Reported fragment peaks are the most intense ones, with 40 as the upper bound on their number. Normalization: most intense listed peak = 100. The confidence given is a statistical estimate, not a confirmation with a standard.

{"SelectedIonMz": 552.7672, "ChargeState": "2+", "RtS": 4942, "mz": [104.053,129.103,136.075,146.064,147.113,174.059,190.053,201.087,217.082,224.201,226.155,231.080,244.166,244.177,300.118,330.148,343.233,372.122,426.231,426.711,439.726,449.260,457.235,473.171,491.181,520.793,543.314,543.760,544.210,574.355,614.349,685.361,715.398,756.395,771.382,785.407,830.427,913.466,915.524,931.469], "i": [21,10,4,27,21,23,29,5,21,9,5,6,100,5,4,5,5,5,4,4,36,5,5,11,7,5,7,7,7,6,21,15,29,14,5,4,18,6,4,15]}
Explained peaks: 147.113 (y1 +K) | 244.166 (y2 +P) | 343.233 (y3 +V) | 543.314 (y5 +EA) | 614.349 (y6 +A) | 715.398 (y7 +T) | 830.427 (y8 +D) | 931.469 (y9 +T) | 174.059 (b1 +[Acetyl]-M) | 491.181 (b4 +TDT) | 129.103 (y1-H2O) | 226.155 (y2-H2O) | 913.466 (y9-H2O) | 457.235 (y9-H2O²⁺) | 372.122 (b3-H2O) | 473.171 (b4-H2O) | 544.210 (b5-H2O) | 146.064 (a1) | 543.760 (precursor-H2O²⁺) | 201.087 (internal-AE) | 217.082 (internal-TD) | 104.053 (immonium M)
Potential peptides:
#1 [Acetyl]-MTDTAEAVPK (prob. 99%)
Mass error: +2.7 ppm | Residues whose order the peaks leave open: E6-A7

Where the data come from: Taxonomy: Homo sapiens. Sample conditions: material: cells; strain: 143B.TK- and its rho0 derivative (mixed); method: SILAC labelling, Q Exactive; silac mix: rho0 cells versus parental 143B.TK- cells. The sample was digested using trypsin. MS2 fragmentation method: HCD.